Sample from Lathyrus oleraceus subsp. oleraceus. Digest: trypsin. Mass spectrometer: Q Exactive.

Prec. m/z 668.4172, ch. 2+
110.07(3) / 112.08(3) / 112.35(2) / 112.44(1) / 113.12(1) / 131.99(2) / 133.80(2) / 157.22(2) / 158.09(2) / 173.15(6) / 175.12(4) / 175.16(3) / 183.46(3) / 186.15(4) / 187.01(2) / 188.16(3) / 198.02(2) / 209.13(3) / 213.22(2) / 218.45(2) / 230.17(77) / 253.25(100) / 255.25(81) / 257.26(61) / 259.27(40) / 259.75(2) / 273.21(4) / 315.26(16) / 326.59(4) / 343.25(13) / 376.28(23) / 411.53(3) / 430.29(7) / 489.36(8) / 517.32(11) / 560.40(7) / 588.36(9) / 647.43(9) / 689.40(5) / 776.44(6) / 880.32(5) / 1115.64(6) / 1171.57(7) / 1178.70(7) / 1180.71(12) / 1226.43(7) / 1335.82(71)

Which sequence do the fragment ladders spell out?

Neutral mass 1334.820 Da (precursor m/z 668.4172, 2+).

With water plus a proton (19.018) as the starting point, the y ladder from the C-terminus reads:
y1 376.28: +357.26 = K(+229.16)
y2 489.36: +113.08 = L/I
y3 560.40: +71.04 = A
y4 647.43: +87.03 = S
The gap from the last y ion to the whole peptide (MH+) is 688.40, which corresponds to a gap, not read here

b ladder from the N-terminus, baseline proton = 1.007:
b1 343.25: +342.24 = L/I with the terminal +229.16
b2 430.29: +87.04 = S
b3 517.32: +87.03 = S
b4 588.36: +71.04 = A
b5 689.40: +101.04 = T
b6 776.44: +87.04 = S
MH+ minus water minus the last b ion: 541.38 = a gap, not read here

The peptide assignment is [TMT6plex]-ISSATSAIK[TMT6plex], for which the calculated mass is 1334.818 Da. Caveat: nothing in these steps tells L from I.

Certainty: confident, 99%
Matched peaks:
| m/z | ion |
|---|---|
| 376.28 | y(1) |
| 489.36 | y(2) |
| 560.40 | y(3) |
| 647.43 | y(4) |
| 343.25 | b(1) |
| 430.29 | b(2) |
| 517.32 | b(3) |
| 588.36 | b(4) |
| 689.40 | b(5) |
| 776.44 | b(6) |
| 315.26 | a(1) |
| 1335.82 | parent |
| 230.17 | cleaved tag |